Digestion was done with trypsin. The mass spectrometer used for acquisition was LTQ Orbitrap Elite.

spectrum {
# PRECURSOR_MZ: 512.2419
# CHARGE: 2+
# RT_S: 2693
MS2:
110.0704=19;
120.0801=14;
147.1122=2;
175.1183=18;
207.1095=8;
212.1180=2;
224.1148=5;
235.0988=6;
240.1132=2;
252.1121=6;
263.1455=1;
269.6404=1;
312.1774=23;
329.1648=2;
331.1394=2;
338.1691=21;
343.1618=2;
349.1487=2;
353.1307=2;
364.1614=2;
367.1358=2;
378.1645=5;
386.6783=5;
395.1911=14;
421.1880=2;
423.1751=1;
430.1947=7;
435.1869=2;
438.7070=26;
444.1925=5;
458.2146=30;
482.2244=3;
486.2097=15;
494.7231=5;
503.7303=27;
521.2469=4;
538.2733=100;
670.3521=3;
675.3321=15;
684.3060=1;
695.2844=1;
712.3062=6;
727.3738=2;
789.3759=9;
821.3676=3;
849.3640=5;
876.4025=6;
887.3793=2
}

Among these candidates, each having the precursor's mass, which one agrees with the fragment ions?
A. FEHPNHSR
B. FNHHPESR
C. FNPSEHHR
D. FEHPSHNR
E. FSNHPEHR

It is E, FSNHPEHR. Compare the matched b and y ions: 4 for A, 4 for B, 6 for C, 4 for D and 14 for E.

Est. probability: 0.99
Fragment annotation: imm H = 110.07; imm F = 120.08; y1 = 175.12; y4++ = 269.64; y2 = 312.18; y5-H2O++ = 329.16; b3-H2O = 331.14; y5++ = 338.17; b3 = 349.15; internal-HPE = 364.16; y6-NH3++ = 386.68; y6++ = 395.19; y7-NH3++ = 430.19; y7++ = 438.71; a4 = 458.21; b4 = 486.21; precursor-NH3++ = 503.73; y4-NH3 = 521.25; y4 = 538.27; y5 = 675.33; a6 = 684.31; b6-NH3 = 695.28; b6 = 712.31; y6 = 789.38; a7 = 821.37; b7 = 849.36; y7 = 876.40